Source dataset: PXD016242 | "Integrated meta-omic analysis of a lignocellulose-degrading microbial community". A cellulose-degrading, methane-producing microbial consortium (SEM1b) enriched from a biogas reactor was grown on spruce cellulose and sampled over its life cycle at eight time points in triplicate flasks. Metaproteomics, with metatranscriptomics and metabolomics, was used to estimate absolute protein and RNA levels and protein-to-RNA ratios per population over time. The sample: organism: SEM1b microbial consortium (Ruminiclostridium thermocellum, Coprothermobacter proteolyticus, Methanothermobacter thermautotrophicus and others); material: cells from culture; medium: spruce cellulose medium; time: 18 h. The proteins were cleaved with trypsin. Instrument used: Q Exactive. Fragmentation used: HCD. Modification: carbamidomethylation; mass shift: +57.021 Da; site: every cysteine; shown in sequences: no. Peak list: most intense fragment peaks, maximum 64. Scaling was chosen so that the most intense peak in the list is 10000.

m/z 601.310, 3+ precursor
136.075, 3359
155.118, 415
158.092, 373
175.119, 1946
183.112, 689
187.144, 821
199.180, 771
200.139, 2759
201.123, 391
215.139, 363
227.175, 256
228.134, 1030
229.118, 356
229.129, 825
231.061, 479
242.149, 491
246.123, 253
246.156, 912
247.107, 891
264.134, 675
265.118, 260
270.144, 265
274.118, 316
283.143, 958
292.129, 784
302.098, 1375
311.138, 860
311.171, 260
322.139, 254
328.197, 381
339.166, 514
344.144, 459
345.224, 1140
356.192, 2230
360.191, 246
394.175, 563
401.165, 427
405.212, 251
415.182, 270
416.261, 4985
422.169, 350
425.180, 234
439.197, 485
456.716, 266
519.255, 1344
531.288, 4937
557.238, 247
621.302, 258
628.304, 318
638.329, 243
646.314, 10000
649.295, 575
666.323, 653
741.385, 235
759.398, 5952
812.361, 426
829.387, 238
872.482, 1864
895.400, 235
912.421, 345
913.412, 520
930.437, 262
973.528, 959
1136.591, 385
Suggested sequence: NLQYFYTLIDDAVAR, probability 0.99
Modifications: none | Intensity explained: 93% | Measured neutral mass: 1800.908 Da | Residues whose order the peaks leave open: N1-L2
What each peak is: y1 at 175.12 | y2 at 246.16 | y3 at 345.22 | y4 at 416.26 | y5 at 531.29 | y6 at 646.31 | y7 at 759.40 | y8 at 872.48 | y9 at 973.53 | y10 at 1136.59 | b2 at 228.13 | b3 at 356.19 | b4 at 519.26 | b5 at 666.32 | b6 at 829.39 | b7 at 930.44 | y1-17 at 158.09 | y2-17 at 229.13 | y6-18 at 628.30 | y7-18 at 741.39 | b3-17 at 339.17 | b5-17 at 649.30 | b6-17 at 812.36 | b7-18 at 912.42 | b7-17 at 913.41 | a2 at 200.14 | a3 at 328.20 | a5 at 638.33 | int TL-28 at 187.14 | int LI-28 at 199.18 | int ID-28 at 201.12 | int TL at 215.14 | int LI at 227.18 | int ID at 229.12 | int DD at 231.06 | int LQ at 242.15 | int YT-18 at 247.11 | int QY-28 at 264.13 | int YT at 265.12 | int YF-28 at 283.14 | int QY at 292.13 | int DDA at 302.10 | int YF at 311.14 | int IDD at 344.14 | int DDAV at 401.17 | int LQY at 405.21 | int IDDA at 415.18 | int QYF at 439.20 | imm(Y) at 136.08